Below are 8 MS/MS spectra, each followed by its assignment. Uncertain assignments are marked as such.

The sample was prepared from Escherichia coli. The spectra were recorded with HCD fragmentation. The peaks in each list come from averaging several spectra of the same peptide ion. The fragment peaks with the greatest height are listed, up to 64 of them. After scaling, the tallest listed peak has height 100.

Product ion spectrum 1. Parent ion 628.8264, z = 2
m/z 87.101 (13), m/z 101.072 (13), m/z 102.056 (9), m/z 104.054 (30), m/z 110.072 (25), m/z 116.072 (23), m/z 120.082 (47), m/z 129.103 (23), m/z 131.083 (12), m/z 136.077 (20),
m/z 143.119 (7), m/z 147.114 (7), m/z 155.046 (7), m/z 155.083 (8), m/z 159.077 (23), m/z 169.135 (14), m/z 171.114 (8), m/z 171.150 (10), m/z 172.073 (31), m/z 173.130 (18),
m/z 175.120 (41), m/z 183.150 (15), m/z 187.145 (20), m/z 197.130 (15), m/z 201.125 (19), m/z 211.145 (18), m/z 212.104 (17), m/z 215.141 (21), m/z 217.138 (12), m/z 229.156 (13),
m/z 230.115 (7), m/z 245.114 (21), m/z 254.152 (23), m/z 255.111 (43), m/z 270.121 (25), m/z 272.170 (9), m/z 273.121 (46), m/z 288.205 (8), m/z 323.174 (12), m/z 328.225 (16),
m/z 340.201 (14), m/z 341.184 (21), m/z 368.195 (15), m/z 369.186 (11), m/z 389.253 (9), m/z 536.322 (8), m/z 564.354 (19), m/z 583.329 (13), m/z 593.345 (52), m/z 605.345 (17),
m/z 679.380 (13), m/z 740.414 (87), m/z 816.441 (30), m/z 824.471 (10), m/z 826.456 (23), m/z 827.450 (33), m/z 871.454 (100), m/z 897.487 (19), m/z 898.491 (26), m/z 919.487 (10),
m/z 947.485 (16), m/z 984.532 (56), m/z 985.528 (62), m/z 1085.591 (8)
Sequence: GNTLMFGFTLR
Match confidence: confident
Peaks accounted for: imm. M = 104.054; imm. F = 120.082; b2-NH3+ = 155.046; b2+ = 172.073; y1+ = 175.120; internal-TL-CO = 187.145; internal-TL-H2O = 197.130; internal-TL = 215.141; b3-H2O+ = 255.111; b3+ = 273.121; y2+ = 288.205; b4-H2O+ = 368.195; y3+ = 389.253; y4+ = 536.322; y5+ = 593.345; y6+ = 740.414; y7+ = 871.454; y8+ = 984.532; y8+ M+1 = 985.528; y9+ = 1085.591

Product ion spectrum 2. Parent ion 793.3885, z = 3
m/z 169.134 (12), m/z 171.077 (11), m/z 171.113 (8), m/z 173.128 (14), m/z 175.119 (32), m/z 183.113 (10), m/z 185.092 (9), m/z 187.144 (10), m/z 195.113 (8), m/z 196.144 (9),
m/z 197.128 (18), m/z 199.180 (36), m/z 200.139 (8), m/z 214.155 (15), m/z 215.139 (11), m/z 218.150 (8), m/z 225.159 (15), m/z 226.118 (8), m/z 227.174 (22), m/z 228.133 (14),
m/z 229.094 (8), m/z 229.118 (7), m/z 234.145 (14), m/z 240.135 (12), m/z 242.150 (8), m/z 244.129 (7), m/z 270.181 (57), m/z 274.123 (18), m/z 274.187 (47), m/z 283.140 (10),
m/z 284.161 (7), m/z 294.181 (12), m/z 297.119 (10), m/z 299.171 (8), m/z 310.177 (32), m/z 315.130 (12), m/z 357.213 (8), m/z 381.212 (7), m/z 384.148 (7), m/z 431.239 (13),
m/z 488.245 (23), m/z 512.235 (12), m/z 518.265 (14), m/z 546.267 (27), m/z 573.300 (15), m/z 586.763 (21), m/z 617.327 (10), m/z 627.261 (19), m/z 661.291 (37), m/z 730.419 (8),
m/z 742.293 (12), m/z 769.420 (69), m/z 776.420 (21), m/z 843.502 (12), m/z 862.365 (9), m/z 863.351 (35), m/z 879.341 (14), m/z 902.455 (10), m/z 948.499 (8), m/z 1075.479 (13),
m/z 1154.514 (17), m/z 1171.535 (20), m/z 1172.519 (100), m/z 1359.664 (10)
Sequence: GVILSGFSGSTSIPPVHDN(deam)SDYK
Match confidence: fairly confident
Peaks accounted for: b3+ = 270.181; internal-PPV = 294.181; y2+ = 310.177; internal-PPVH = 431.239; y4+ = 512.235; internal-PPVHD = 546.267; y10++ = 586.763; y5+ = 627.261; internal-PPVHDN(deam) = 661.291; y6+ = 742.293; y7+ = 879.341; y9+ = 1075.479; y10-H2O+ = 1154.514; y10+ = 1172.519

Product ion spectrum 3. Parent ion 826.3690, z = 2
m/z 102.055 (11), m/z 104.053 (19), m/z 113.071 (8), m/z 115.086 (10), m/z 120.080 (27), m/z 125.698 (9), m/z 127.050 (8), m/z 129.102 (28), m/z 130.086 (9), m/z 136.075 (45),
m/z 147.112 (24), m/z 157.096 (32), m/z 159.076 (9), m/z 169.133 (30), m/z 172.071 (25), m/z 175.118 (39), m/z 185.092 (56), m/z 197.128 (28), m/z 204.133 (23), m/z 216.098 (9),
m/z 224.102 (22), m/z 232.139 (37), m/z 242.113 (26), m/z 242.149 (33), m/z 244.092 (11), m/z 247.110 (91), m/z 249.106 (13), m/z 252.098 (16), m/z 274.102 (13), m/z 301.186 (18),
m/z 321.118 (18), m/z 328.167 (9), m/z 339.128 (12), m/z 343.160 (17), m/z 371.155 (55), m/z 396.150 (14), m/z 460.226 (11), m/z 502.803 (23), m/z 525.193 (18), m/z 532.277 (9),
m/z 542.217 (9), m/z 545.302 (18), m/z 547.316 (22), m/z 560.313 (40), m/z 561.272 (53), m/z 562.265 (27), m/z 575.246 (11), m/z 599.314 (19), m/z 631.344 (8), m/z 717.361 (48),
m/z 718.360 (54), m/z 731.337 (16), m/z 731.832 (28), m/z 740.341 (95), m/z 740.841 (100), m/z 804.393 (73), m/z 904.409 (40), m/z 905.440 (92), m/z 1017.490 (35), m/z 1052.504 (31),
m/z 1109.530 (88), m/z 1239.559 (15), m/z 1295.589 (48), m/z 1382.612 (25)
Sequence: GN(deam)PSGEGFTSGVTNNGR
Match confidence: confident
Peaks accounted for: imm. E = 102.055; imm. F = 120.080; internal-GV-CO = 129.102; internal-GV = 157.096; internal-NG = 172.071; y1+ = 175.118; internal-PS = 185.092; internal-TN = 216.098; y2+ = 232.139; a3+ = 242.113; internal-GEG = 244.092; b3-H2O+ = 252.098; internal-SGE = 274.102; y3-H2O+ = 328.167; b4-H2O+ = 339.128; internal-PSGE = 371.155; b5-H2O+ = 396.150; y4+ = 460.226; b6-H2O+ = 525.193; y5+ = 561.272; internal-PSGEGF = 575.246; y7+ = 717.361; y15-H2O++ = 731.337; y15-NH3++ = 731.832; y15++ = 740.341; y15++ M+1 = 740.841; y8+ = 804.393; y9+ = 905.440; y10+ = 1052.504; y11+ = 1109.530; y13+ = 1295.589; y14+ = 1382.612

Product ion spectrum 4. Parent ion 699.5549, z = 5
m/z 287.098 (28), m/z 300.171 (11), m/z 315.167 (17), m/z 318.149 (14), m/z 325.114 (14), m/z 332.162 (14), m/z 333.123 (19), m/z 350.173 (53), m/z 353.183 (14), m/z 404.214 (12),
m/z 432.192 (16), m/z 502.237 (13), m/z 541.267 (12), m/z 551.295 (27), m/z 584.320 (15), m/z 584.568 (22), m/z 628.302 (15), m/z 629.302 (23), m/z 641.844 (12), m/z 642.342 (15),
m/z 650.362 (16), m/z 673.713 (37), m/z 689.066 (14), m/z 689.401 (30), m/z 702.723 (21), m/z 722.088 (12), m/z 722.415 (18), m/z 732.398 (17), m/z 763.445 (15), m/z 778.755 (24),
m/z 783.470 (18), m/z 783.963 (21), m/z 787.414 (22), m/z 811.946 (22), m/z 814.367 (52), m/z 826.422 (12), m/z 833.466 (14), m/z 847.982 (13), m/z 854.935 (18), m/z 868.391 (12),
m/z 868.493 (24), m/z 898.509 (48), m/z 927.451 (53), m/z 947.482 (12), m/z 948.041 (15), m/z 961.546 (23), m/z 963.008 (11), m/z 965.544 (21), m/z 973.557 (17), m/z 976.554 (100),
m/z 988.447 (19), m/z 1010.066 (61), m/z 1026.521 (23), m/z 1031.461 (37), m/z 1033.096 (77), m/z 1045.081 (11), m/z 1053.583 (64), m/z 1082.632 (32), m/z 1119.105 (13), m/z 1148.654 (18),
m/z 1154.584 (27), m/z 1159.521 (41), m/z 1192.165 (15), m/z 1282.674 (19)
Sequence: GNDMISHLYQ(deam)PMSPSVLNLIKQVIDASHAEGK
Match confidence: doubtful
Runners-up: GNDMISHLYQPMSPSVLN(deam)LIKQVIDASHAEGK (doubtful); GN(deam)DMISHLYQPMSPSVLNLIKQVIDASHAEGK (doubtful)
Peaks accounted for, taking the likeliest candidate: b3+ = 287.098; y3-H2O+ = 315.167; internal-MIS = 332.162; y7++ = 350.173; y4+ = 404.214; y5+ = 541.267; y6+ = 628.302; y12++ = 641.844; y29^5 = 642.342; y19+++ = 673.713; y20+++ = 702.723; y22+++ = 778.755; y15++ = 811.946; y8+ = 814.367; b8+ = 868.391; y16++ = 868.493; y9+ = 927.451; y18++ = 961.546; y19++ = 1010.066; y10+ = 1026.521; b9+ = 1031.461; y20-NH3++ = 1045.081; y20++ = 1053.583; y21++ = 1119.105; y11+ = 1154.584; y12+ = 1282.674

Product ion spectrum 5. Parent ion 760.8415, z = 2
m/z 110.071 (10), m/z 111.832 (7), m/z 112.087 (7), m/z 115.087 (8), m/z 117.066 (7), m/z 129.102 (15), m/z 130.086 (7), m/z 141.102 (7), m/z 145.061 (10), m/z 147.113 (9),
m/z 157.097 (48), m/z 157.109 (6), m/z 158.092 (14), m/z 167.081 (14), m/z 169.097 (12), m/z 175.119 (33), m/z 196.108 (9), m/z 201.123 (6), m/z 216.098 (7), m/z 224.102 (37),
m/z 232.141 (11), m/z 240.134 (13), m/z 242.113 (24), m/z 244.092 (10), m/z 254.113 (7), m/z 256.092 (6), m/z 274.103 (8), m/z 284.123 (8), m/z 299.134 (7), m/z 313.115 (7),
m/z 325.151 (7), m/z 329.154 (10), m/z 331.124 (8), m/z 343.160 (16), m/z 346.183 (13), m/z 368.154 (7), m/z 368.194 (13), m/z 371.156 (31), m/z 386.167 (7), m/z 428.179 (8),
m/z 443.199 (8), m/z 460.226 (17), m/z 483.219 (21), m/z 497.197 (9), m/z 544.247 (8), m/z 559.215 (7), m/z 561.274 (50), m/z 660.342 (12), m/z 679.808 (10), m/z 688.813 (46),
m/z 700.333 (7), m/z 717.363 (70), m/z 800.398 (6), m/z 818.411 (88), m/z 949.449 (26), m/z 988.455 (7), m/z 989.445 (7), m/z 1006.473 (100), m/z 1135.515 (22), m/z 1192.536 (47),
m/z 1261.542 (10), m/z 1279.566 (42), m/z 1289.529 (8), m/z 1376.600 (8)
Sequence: GSPSGEGMTGVTNNGR
Match confidence: confident
Peaks accounted for: imm. R-NH3 = 112.087; a2+ = 117.066; internal-GV-CO = 129.102; b2+ = 145.061; internal-GV = 157.097; y1-H2O+ = 157.109; y1-NH3+ = 158.092; y1+ = 175.119; internal-VT = 201.123; internal-TN = 216.098; b3-H2O+ = 224.102; y2+ = 232.141; b3+ = 242.113; internal-GEG = 244.092; internal-SGE-H2O = 256.092; internal-SGE = 274.103; internal-SGEG = 331.124; y3+ = 346.183; b5-H2O+ = 368.154; internal-PSGE = 371.156; b5+ = 386.167; internal-PSGEG = 428.179; y4-NH3+ = 443.199; y4+ = 460.226; b6-H2O+ = 497.197; y5-NH3+ = 544.247; internal-PSGEGM = 559.215; y5+ = 561.274; y6+ = 660.342; y14-H2O++ = 679.808; y14++ = 688.813; y7-NH3+ = 700.333; y7+ = 717.363; y8-H2O+ = 800.398; y8+ = 818.411; y9+ = 949.449; y10-H2O+ = 988.455; y10-NH3+ = 989.445; y10+ = 1006.473; y11+ = 1135.515; y12+ = 1192.536; y13+ = 1279.566

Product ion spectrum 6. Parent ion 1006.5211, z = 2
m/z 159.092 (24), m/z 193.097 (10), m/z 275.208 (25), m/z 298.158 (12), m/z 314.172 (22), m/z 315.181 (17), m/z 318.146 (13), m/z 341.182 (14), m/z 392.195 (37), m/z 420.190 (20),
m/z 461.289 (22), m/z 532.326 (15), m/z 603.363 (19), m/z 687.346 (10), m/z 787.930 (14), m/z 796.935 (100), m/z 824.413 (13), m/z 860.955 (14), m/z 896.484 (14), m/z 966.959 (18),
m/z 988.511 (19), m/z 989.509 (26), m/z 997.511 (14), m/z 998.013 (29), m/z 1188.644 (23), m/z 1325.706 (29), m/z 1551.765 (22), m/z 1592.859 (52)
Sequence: GYAGAPGIHSQEQIAAWKK
Match confidence: confident
Peaks accounted for: imm. W = 159.092; a2+ = 193.097; y2+ = 275.208; internal-WK = 315.181; a5+ = 392.195; b5+ = 420.190; y3+ = 461.289; y4+ = 532.326; y5+ = 603.363; b8+ = 687.346; y14-H2O++ = 787.930; y14++ = 796.935; b9+ = 824.413; y16++ = 860.955; y17++ = 896.484; precursor-H2O++ = 997.511; precursor-NH3++ = 998.013; y10+ = 1188.644; y11+ = 1325.706; b16+ = 1551.765; y14+ = 1592.859

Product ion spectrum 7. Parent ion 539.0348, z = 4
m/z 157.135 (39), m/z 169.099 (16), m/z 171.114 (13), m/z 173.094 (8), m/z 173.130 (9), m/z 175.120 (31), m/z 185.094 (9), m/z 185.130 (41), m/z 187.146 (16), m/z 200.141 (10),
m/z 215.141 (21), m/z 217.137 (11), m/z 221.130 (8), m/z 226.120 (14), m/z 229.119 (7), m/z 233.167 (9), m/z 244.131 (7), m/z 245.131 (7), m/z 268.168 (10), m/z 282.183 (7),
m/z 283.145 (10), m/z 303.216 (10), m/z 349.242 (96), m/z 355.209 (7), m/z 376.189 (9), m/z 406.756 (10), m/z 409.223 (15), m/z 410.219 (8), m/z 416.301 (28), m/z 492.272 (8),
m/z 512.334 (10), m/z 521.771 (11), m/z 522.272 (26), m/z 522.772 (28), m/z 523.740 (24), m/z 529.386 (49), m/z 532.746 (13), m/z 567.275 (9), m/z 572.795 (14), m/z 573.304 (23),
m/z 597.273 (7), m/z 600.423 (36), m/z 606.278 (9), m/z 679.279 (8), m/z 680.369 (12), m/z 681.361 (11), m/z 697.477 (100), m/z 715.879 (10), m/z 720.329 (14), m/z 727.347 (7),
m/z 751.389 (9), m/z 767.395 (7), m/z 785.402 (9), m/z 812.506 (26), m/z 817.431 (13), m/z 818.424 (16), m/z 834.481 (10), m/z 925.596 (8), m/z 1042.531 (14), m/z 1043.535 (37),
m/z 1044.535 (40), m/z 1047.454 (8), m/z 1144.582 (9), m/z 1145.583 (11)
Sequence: GIVNSISMKEGVDAFIHHAK
Match confidence: tentative
Peaks accounted for: b2+ = 171.114; y2-H2O+ = 200.141; y3+ = 355.209; y4+ = 492.272; b10-NH3++ = 521.771; y14++ = 785.402; b10-NH3+ = 1042.531

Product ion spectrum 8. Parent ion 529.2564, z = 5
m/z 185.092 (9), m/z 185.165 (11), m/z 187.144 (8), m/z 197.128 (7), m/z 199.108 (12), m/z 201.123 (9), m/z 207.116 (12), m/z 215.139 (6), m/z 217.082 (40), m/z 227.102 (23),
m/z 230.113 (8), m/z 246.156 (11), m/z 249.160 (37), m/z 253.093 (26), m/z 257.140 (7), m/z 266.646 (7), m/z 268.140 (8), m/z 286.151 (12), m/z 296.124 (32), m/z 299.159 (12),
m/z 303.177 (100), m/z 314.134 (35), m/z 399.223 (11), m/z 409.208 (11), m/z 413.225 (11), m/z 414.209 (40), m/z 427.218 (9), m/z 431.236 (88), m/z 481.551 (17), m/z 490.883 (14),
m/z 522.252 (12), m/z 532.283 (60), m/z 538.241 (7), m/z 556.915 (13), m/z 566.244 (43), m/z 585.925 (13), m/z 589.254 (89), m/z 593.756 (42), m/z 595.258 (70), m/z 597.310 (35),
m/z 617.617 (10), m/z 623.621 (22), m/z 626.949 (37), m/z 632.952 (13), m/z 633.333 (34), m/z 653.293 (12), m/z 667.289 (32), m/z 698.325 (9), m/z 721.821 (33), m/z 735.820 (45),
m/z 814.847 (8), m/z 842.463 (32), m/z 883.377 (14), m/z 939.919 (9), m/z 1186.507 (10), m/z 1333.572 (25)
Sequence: HDADRVC(cam)GFQFHPESILTTQGAR
Match confidence: confident
Peaks accounted for: internal-LT-CO = 187.144; internal-LT-H2O = 197.128; internal-PE-CO = 199.108; internal-SI = 201.123; internal-LT = 215.139; internal-ES = 217.082; internal-PE = 227.102; internal-TQ = 230.113; y2+ = 246.156; b2+ = 253.093; y5++ = 266.646; y3-NH3+ = 286.151; internal-PES-H2O = 296.124; y3+ = 303.177; internal-PES = 314.134; y4-H2O+ = 413.225; y4-NH3+ = 414.209; internal-PESI = 427.218; y4+ = 431.236; b12+++ = 490.883; y5+ = 532.283; b14+++ = 566.244; b10++ = 593.756; b5+ = 595.258; b16+++ = 632.952; y6+ = 633.333; b11++ = 667.289; b12++ = 735.820; b15-H2O++ = 883.377; b16-H2O++ = 939.919; b10+ = 1186.507; b11+ = 1333.572